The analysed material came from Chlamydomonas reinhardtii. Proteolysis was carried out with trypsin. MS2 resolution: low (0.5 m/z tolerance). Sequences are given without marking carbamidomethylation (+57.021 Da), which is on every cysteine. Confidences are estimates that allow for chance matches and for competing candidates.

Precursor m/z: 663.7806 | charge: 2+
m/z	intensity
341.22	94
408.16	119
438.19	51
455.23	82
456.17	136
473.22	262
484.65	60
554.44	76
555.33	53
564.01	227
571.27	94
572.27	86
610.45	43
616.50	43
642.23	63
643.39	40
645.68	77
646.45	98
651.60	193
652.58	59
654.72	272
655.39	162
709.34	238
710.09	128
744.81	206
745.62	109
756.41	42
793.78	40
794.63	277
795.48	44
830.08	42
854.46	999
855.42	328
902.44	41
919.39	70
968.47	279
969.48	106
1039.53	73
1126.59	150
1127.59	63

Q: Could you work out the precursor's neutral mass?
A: 1325.547 Da, i.e. (m/z − 1.00728) × 2.

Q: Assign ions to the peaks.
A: y3 at 408.16, y4 at 571.27, y5 at 642.23, y7 at 854.46, y8 at 968.47, y9 at 1039.53, y10 at 1126.59, y10 2+ at 564.01, b5 at 473.22, b8 at 756.41, b9 at 919.39, b4-H2O at 341.22, b5-H2O at 455.23, b5-NH3 at 456.17, b9-NH3 at 902.44, p-H2O 2+ at 654.72, y7 M+1 at 855.42, y8 M+1 at 969.48, y10 M+1 at 1127.59

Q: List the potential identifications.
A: AESANPDAYTCK, 99%

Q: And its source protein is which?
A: Carbonic anhydrase 1 (CAH1, P20507), residues 341 to 352.

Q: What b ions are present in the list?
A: b5, b8 and b9.

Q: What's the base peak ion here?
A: At m/z 854.46: y7, corresponding to the last 7 residues (PDAYTCK), charge 1+.

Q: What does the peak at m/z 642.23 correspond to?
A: Peak at m/z 642.23, assigned y5: the last 5 residues (AYTCK), charge 1+.